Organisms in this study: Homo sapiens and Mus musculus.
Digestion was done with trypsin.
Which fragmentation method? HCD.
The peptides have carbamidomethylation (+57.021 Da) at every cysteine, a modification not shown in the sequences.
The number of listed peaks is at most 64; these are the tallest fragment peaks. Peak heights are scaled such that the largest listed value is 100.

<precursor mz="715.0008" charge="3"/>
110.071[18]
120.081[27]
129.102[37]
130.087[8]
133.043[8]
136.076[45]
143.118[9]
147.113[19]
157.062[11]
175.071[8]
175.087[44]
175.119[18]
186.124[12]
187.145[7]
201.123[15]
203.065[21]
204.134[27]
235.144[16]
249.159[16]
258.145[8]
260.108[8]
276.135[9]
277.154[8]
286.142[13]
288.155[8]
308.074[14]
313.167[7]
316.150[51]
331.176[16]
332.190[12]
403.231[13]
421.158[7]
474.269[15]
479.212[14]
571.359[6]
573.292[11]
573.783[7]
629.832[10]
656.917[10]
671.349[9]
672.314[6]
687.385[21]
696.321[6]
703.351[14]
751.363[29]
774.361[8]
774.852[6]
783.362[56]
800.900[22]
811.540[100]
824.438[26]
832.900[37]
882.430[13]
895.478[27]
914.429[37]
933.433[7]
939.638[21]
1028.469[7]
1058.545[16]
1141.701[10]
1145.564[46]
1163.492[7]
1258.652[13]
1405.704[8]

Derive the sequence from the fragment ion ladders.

The precursor has m/z 715.0008 and charge 3+, which gives a neutral mass of 2141.981 Da.

y series read C-terminus first; origin at water plus a proton (19.018):
y1 147.113: +128.095 = K
y2 204.134: +57.021 = G
y3 332.190: +128.056 = Q
y4 403.231: +71.041 = A
y5 474.269: +71.038 = A
y7 687.385: +213.116 = a gap (could be G + R, or N + V, in either order)
y8 824.438: +137.053 = H
y9 895.478: +71.040 = A
y10 1058.545: +163.067 = Y
y11 1145.564: +87.019 = S
y12 1258.652: +113.088 = L/I
y13 1405.704: +147.052 = M(+15.99)
From the last y ion up to MH+: 737.28 = a stretch of undetermined residues

The b ladder begins at 1.007 (a proton) and is read from the N-terminus:
b2 203.065: +202.058 = a gap (could be A + M, or D + S, in either order)
b3 316.150: +113.085 = L/I
b4 479.212: +163.062 = Y

b 479.212 plus y 1405.704 differs from the neutral mass plus two protons by 259.08 = a gap (could be C(+57.02) + V, or M + Q, in either order)

What the steps support is <202.058>LY<259.08>M[Oxidation]LSYAH<213.116>AAQGK; they leave the rest open. Each L may be isoleucine.

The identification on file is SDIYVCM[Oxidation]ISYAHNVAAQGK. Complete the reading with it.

SD accounts for the 202.058 gap (calc. 202.059).
VC[Carbamidomethyl] accounts for the 259.08 gap (calc. 259.099).
NV accounts for the 213.116 gap (calc. 213.111).
Peptide mass: 2141.987 Da (calculated).

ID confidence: confident
Peak labels: 110.071 = immonium H, 129.102 = y(1)-H2O, 130.087 = y(1)-NH3, 133.043 = immonium C(cam), 136.076 = immonium Y, 147.113 = y(1), 175.071 = a(2), 186.124 = y(2)-H2O, 201.123 = IS internal, 203.065 = b(2), 204.134 = y(2), 249.159 = IY-CO internal, 260.108 = VC internal, 277.154 = IY internal, 288.155 = a(3), 308.074 = CM[Oxidation] internal, 316.150 = b(3), 332.190 = y(3), 403.231 = y(4), 421.158 = CM[Oxidation]I internal, 474.269 = y(5), 479.212 = b(4), 573.292 = y(11)²⁺, 629.832 = y(12)²⁺, 671.349 = y(13)-CH4SO²⁺, 687.385 = y(7), 703.351 = y(13)²⁺, 751.363 = y(14)-CH4SO²⁺, 774.361 = y(14)-H2O²⁺, 774.852 = y(14)-NH3²⁺, 783.362 = y(14)²⁺, 800.900 = y(15)-CH4SO²⁺, 824.438 = y(8), 832.900 = y(15)²⁺, 882.430 = y(16)-CH4SO²⁺, 895.478 = y(9), 914.429 = y(16)²⁺, 1028.469 = y(18)²⁺, 1058.545 = y(10), 1145.564 = y(11), 1258.652 = y(12), 1405.704 = y(13)